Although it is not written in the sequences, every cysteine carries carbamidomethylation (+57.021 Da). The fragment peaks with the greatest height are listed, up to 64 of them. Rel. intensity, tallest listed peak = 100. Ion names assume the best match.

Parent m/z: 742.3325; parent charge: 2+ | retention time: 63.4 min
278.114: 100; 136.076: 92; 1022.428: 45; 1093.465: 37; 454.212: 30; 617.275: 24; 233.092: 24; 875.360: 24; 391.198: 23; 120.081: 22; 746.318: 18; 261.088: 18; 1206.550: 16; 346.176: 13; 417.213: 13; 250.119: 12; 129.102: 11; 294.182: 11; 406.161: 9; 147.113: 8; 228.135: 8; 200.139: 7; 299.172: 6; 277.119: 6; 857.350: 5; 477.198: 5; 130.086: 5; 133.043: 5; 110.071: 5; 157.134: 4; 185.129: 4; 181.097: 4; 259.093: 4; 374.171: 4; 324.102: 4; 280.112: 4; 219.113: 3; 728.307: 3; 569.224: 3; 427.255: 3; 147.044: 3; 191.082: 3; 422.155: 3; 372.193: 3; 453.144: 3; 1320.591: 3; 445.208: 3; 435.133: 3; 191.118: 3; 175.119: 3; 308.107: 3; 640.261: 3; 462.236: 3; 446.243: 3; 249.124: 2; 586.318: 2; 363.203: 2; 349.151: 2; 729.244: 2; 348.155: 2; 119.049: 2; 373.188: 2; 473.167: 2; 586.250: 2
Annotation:
* 147.11 = y1
* 294.18 = y2
* 454.21 = y3
* 617.28 = y4
* 746.32 = y5
* 875.36 = y6
* 1022.43 = y7
* 1093.47 = y8
* 1206.55 = y9
* 1320.59 = y10
* 278.11 = b2
* 391.20 = b3
* 462.24 = b4
* 129.10 = y1-18
* 130.09 = y1-17
* 728.31 = y5-18
* 857.35 = y6-18
* 261.09 = b2-17
* 373.19 = b3-18
* 374.17 = b3-17
* 445.21 = b4-17
* 250.12 = a2
* 363.20 = a3
* 157.13 = int LA-28
* 185.13 = int LA
* 191.12 = int AF-28
* 200.14 = int NL-28
* 219.11 = int AF
* 228.14 = int NL
* 249.12 = int FE-28
* 259.09 = int EE
* 277.12 = int FE
* 280.11 = int CF-28
* 299.17 = int NLA
* 308.11 = int CF
* 324.10 = int YC
* 348.16 = int AFE
* 406.16 = int FEE
* 422.16 = int EEY
* 435.13 = int EYC-18
* 446.24 = int NLAF
* 453.14 = int EYC
* 477.20 = int AFEE
* 569.22 = int FEEY
* 120.08 = immonium F
* 133.04 = immonium C(cam)
* 136.08 = immonium Y
Peptide call: YNLAFEEYCFK 0.99
Mods: only the fixed ones | Chemical formula: C70H94N14O20S | Backbone bonds with an ion: 10 of 10 | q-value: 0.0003

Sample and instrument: Protease used: trypsin. Instrument: Orbitrap Exploris 480; fragmentation: HCD.